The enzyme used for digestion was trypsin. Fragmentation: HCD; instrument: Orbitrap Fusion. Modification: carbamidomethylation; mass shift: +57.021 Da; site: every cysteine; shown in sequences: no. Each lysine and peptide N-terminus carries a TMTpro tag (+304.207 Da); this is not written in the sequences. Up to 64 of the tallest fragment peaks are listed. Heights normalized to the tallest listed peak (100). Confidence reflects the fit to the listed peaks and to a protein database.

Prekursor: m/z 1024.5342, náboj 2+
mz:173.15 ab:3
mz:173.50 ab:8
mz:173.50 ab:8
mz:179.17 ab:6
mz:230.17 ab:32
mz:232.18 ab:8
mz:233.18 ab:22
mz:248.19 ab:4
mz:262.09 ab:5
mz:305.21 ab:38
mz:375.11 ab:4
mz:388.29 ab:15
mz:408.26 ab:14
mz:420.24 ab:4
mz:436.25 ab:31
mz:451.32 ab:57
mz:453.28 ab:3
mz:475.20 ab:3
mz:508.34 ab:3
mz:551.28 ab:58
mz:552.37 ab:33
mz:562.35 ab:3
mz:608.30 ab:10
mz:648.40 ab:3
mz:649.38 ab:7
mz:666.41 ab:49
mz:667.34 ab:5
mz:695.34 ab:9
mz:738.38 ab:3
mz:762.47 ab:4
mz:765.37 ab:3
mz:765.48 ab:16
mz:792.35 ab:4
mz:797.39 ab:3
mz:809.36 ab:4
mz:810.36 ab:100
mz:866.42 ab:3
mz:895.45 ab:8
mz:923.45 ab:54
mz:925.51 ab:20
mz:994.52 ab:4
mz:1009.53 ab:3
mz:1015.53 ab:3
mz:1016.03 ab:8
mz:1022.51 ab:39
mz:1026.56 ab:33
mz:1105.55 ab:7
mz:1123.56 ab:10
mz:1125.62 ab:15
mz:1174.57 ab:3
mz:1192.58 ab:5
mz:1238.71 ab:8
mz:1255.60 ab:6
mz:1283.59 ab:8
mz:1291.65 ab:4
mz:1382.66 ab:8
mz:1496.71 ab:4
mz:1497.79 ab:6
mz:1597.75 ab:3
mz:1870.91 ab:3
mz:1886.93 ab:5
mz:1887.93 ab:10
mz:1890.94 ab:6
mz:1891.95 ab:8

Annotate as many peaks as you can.
451.32 [y_1 +K], 552.37 [y_2 +T], 666.41 [y_3 +N], 765.48 [y_4 +V], 925.51 [y_5 +C], 1026.56 [y_6 +T], 1125.62 [y_7 +V], 1238.71 [y_8 +I], 1497.79 [y_11 +GSD], 436.25 [b_1 +M], 551.28 [b_2 +D], 608.30 [b_3 +G], 695.34 [b_4 +S], 810.36 [b_5 +D], 923.45 [b_6 +I], 1022.51 [b_7 +V], 1123.56 [b_8 +T], 1283.59 [b_9 +C], 1382.66 [b_10 +V], 1496.71 [b_11 +N], 1597.75 [b_12 +T], 648.40 [y_3-H2O], 649.38 [y_3-NH3], 1009.53 [y_6-NH3], 792.35 [b_5-H2O], 1105.55 [b_8-H2O], 408.26 [a_1], 667.34 [a_4], 895.45 [a_6], 994.52 [a_7], 1255.60 [a_9], 1015.53 [precursor-H2O 2+], 1016.03 [precursor-NH3 2+], 262.09 [internal TC], 375.11 [internal DGSD], 475.20 [internal TCVN], 305.21 [whole tag]

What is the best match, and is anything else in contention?
- MDGSDIVTCVNTK | 99%